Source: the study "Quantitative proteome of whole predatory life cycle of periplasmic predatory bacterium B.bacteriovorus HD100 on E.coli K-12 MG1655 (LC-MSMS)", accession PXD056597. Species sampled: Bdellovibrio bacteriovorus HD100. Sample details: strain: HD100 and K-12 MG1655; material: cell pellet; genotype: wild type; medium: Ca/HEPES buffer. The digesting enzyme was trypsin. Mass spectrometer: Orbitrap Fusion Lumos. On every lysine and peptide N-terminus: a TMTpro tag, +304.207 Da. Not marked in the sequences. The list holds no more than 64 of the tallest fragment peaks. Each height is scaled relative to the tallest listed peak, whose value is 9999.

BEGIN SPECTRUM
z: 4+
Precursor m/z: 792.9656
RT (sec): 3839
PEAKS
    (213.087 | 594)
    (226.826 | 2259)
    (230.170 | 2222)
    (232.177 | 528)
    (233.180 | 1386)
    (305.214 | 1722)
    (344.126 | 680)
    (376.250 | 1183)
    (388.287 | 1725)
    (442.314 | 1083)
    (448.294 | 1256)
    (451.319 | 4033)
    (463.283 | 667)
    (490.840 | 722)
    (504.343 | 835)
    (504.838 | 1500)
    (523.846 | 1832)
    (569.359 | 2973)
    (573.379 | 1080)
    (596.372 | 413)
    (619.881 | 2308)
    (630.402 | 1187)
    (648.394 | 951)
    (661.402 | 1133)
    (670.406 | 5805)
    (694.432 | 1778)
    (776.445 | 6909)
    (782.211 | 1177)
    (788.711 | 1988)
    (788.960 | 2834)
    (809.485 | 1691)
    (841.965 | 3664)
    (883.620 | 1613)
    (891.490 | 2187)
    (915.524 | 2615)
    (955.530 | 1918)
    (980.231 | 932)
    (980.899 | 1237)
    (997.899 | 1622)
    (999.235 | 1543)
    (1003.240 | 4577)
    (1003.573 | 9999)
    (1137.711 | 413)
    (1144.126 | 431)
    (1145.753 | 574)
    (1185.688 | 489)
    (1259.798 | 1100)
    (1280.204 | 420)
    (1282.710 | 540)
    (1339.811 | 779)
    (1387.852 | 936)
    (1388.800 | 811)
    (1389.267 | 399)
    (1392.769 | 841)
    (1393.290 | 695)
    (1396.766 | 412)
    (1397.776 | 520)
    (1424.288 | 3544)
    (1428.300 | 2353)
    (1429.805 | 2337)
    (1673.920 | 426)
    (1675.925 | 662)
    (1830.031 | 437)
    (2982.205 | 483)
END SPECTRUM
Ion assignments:
- 776.445: b9++
- 670.406: b7++
- 451.319: y1
- 841.965: b10++
- 569.359: b5++
- 788.960: precursor-NH3++++ iso1
- 915.524: y10++
- 619.881: b6++
- 788.711: precursor-NH3++++
- 955.530: b12++
- 523.846: y3++
- 694.432: y6++
- 305.214: intact tag
- 809.485: y8++
- 883.620: y2
- 504.838: b4++
- 448.294: b3++
- 630.402: y5++
- 376.250: b1
- 661.402: b7-H2O++
- 1259.798: y5
- 442.314: y2++
- 573.379: y4++
- 1387.852: y6
- 1388.800: y16-NH3++
- 1339.811: b7
- 344.126: int(PDM)
- 463.283: b2
- 213.087: int(PD)
- 1145.753: y4
- 1830.031: y10
- 596.372: int(YK)
- 1137.711: b5
Top hit: ASKIETTPDMVQNVYKK, probability 99%
Elemental formula: C117[13C]28H242N26[15N]8O40S
Calculated mass: 3167.8370 Da
Bonds covered: 15 of 16
Protein match: Aconitate hydratase A (leuC, Q6MJJ3)
Protein positions: 2-18
Species: Bdellovibrio bacteriovorus